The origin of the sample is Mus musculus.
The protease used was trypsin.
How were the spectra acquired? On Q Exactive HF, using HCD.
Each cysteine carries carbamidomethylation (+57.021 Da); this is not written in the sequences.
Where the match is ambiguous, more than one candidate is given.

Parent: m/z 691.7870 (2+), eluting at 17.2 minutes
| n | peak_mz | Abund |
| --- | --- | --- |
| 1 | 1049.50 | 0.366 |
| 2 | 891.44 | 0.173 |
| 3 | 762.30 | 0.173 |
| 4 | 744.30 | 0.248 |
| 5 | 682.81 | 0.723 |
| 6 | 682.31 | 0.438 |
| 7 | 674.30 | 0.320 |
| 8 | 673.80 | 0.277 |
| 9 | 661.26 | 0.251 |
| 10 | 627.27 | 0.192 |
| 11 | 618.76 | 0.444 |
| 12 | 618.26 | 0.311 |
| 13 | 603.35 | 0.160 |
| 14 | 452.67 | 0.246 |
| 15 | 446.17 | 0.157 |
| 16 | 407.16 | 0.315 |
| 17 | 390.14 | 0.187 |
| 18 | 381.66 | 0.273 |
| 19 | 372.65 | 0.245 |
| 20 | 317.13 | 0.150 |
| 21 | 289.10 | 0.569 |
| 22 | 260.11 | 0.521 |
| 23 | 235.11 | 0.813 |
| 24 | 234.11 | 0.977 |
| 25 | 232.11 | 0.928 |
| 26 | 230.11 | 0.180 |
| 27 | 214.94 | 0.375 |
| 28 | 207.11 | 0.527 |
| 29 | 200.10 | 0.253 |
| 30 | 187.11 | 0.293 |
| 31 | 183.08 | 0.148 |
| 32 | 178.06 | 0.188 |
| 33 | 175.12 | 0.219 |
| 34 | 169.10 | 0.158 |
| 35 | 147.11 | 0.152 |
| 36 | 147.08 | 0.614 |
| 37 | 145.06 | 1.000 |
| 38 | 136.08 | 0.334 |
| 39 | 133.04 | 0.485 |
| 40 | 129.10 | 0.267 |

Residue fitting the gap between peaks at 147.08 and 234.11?
The separation is 87.03, consistent with serine (S) at residue mass 87.03.

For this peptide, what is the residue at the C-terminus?
Alanine, symbol A.

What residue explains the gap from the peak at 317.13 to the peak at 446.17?
The gap is 129.04, which matches glutamate (E), residue mass 129.04.

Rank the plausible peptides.
CVGEGSATCQVSGA
Confidence in the match: confident, 99%

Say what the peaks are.
133.04 = a1, 147.08 = y2, 232.11 = a2, 234.11 = y3, 260.11 = b2, 317.13 = b3, 446.17 = b4, 661.26 = b7, 744.30 = b8-H2O, 762.30 = b8

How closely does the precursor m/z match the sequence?
The error is -0.6 ppm, given a calculated m/z of 691.7874.

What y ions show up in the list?
y2 and y3.